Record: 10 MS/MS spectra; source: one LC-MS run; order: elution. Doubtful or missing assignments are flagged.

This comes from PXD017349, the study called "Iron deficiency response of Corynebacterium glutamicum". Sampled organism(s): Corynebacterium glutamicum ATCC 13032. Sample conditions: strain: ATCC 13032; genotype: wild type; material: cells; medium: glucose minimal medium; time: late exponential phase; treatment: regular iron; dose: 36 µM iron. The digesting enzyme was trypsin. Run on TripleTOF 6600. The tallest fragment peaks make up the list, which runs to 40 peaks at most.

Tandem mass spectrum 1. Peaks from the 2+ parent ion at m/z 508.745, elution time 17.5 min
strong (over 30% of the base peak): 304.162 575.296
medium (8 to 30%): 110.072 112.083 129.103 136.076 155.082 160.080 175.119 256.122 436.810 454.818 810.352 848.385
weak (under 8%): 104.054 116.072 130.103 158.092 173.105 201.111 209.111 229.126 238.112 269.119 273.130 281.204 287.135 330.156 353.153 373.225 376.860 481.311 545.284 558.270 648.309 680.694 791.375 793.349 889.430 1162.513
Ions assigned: 175.12 is y1 +R | 575.30 is y5 | 791.38 is y7 +TD | 848.39 is y8 +G | 158.09 is y1-NH3 | 229.13 is y2-NH3 | 558.27 is y5-NH3 | 104.05 is Imm-M
Candidate sequences:
1. APGTDPMTAR, probability 0.90
Modified residues: none; Chemical formula: C41H69N13O15S; Species: Corynebacterium glutamicum

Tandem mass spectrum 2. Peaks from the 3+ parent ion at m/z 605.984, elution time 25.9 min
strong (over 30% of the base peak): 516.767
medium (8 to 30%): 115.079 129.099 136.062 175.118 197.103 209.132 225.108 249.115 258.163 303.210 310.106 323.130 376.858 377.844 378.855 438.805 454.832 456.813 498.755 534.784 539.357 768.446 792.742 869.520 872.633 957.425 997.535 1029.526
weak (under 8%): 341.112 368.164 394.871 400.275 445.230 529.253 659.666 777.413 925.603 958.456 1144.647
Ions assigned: 175.12 is y1 +R | 303.21 is y2 +K | 997.54 is y8
Candidate sequences:
1. NATAGEKFETLDHVKR, probability 0.60
2. none of these, probability 0.40

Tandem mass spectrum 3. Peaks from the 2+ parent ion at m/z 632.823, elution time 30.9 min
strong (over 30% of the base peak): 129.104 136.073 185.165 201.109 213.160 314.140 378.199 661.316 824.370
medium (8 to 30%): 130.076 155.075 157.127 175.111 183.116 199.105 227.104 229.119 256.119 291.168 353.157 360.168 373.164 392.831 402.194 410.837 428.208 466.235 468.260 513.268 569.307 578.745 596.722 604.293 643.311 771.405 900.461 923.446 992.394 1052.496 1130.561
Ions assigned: 291.17 is y3 +SGK | 378.20 is y4 +S | 604.29 is y6 +PE | 661.32 is y7 +G | 824.37 is y8 +Y | 923.45 is y9 +V | 1052.50 is y10 +E | 213.16 is b2 +IV | 129.10 is y1-H2O | 643.31 is y7-H2O | 185.17 is a2 | 227.10 is int(PE) | 229.12 is int(VE) | 136.07 is Imm-Y
Candidate sequences:
1. IVEVYGPESSGK, probability 0.99
Modified residues: none; Chemical formula: C56H89N13O20; Species: Corynebacterium glutamicum

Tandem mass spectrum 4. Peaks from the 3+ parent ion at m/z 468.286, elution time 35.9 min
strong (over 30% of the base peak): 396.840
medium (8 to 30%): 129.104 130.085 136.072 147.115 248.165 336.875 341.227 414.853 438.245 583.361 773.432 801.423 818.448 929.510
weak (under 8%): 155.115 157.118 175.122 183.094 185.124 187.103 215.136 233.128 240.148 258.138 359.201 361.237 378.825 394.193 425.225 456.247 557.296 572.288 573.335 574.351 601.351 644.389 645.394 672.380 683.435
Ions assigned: 147.12 is y1 +K | 248.17 is y2 +T | 341.23 is b3 +ALR | 601.35 is b5 +PY | 672.38 is b6 +A | 801.42 is b7 +E | 929.51 is b8 +K | 130.09 is y1-NH3 | 644.39 is a6 | 773.43 is a7
Candidate sequences:
1. ALRPYAEKLITK, probability 0.99
Modified residues: none; Chemical formula: C65H111N17O17; Species: Corynebacterium glutamicum

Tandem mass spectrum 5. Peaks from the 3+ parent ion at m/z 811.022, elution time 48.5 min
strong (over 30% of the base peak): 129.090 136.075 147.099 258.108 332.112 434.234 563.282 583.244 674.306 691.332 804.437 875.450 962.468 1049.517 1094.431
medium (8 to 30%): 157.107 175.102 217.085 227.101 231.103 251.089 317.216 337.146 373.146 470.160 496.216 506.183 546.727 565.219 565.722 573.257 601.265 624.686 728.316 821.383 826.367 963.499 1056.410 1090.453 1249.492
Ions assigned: 434.23 is y4 | 563.28 is y5 +E | 691.33 is y6 +Q | 804.44 is y7 +L | 875.45 is y8 +A | 1049.52 is y10 +SS | 157.11 is y1-H2O | 674.31 is y6-NH3 | 258.11 is b3-H2O | 136.08 is Imm-Y
Candidate sequences:
1. SSTDDINEQNDYSSALQEASTR, probability 0.90
Modified residues: none; Chemical formula: C96H151N29O45; Species: Corynebacterium glutamicum

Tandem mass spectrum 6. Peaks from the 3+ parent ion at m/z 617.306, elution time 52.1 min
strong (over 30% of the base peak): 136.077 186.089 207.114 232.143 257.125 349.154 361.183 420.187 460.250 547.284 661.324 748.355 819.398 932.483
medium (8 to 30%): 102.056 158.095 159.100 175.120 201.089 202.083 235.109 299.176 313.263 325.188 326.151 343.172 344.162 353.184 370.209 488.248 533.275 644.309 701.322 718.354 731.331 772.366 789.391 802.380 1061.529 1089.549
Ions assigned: 175.12 is y1 +R | 232.14 is y2 +G | 361.18 is y3 +E | 460.25 is y4 +V | 547.28 is y5 +S | 661.32 is y6 +N | 748.36 is y7 +S | 819.40 is y8 +A | 932.48 is y9 +L | 1061.53 is y10 +E | 235.11 is b2 +YA | 349.15 is b3 +N | 420.19 is b4 +A | 533.28 is b5 +L | 718.35 is b7 +GQ | 789.39 is b8 +A | 158.10 is y1-NH3 | 343.17 is y3-H2O | 344.16 is y3-NH3 | 644.31 is y6-NH3 | 731.33 is y7-NH3 | 802.38 is y8-NH3 | 701.32 is b7-NH3 | 772.37 is b8-NH3 | 207.11 is a2 | 186.09 is int(AN) | 201.09 is int(AE) | 202.08 is int(SN) | 257.13 is int(ANA) | 370.21 is int(ANAL) | 102.06 is Imm-E | 136.08 is Imm-Y
Candidate sequences:
1. YANALGQAELASNSVEGR, probability 0.99
Modified residues: none; Chemical formula: C77H124N24O29; Species: Corynebacterium glutamicum

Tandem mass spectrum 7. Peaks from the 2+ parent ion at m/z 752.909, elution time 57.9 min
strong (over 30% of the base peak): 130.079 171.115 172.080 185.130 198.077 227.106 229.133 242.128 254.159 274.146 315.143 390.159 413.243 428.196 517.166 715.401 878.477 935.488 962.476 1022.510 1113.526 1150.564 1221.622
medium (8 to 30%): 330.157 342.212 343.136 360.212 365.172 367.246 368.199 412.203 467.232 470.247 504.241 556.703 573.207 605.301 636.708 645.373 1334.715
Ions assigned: 715.40 is y7 | 878.48 is y8 +Y | 935.49 is y9 +G | 1022.51 is y10 +S | 1150.56 is y12 +GA | 1221.62 is y13 +A | 1334.72 is y14 +I | 171.12 is b2 +VA
Candidate sequences:
1. VAIAGASGYAGGEILR, probability 0.90
Modified residues: none; Chemical formula: C66H109N19O21; Species: Corynebacterium glutamicum

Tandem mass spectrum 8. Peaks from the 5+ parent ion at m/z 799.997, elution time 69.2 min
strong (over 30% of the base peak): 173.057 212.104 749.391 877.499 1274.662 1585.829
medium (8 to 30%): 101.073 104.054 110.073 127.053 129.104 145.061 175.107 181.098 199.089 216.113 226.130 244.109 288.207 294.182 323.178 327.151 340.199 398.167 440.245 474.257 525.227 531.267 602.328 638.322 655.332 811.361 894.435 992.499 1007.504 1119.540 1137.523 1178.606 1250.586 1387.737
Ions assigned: 288.21 is y2 +IR | 602.33 is y5 +QGE | 749.39 is y6 +F | 877.50 is y7 +K | 992.50 is y8 +D | 1274.66 is y11 +PGQ | 1387.74 is y12 +L | 1585.83 is y14 +PT | 173.06 is b2 +DG | 811.36 is b8 | 1137.52 is b11 +PTQ | 1250.59 is b12 +L | 145.06 is a2 | 212.10 is int(PN) | 340.20 is int(PNK) | 398.17 is int(PGQD) | 104.05 is Imm-M | 110.07 is Imm-H
Candidate sequences:
1. DGAESTLHPTQLVMATGMSGSPNKPTLPGQDKFQGEIR, probability 0.90
Modified residues: none; Chemical formula: C170H275N49O58S2; Species: Corynebacterium glutamicum

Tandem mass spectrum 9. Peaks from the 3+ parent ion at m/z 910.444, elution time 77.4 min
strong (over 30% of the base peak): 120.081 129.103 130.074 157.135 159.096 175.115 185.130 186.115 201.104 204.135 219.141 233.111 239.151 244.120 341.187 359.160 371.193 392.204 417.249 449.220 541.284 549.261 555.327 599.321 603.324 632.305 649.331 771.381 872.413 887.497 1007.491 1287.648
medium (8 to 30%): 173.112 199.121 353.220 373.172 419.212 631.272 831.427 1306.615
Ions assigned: 204.14 is y2 +GK | 449.22 is y5 +GGM | 649.33 is y7 +TV | 185.13 is b2 +AI | 1306.62 is b12 | 129.10 is y1-H2O | 632.31 is y7-NH3 | 157.14 is a2 | 373.17 is int(DKE) | 417.25 is int(VVFA) | 120.08 is Imm-F
Candidate sequences:
1. AIMTTDTVDKETVVFADGWTVGGMGK, probability 0.60
2. none of these, probability 0.40

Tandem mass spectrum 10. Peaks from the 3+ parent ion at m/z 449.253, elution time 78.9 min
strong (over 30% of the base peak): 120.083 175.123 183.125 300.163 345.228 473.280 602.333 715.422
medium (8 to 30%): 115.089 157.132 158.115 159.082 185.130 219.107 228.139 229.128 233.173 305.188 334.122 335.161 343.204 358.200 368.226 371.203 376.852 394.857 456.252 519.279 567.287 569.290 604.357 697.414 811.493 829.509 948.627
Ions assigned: 175.12 is y1 +R | 345.23 is y3 +VA | 473.28 is y4 +Q | 602.33 is y5 +E | 715.42 is y6 +L | 185.13 is b2 +AL | 300.16 is b3 +D | 229.13 is y2-NH3 | 456.25 is y4-NH3 | 697.41 is y6-H2O | 157.13 is a2 | 120.08 is Imm-F
Candidate sequences:
1. ALDAFLLEQVAR, probability 0.90
Modified residues: none; Chemical formula: C61H100N16O18; Species: Corynebacterium glutamicum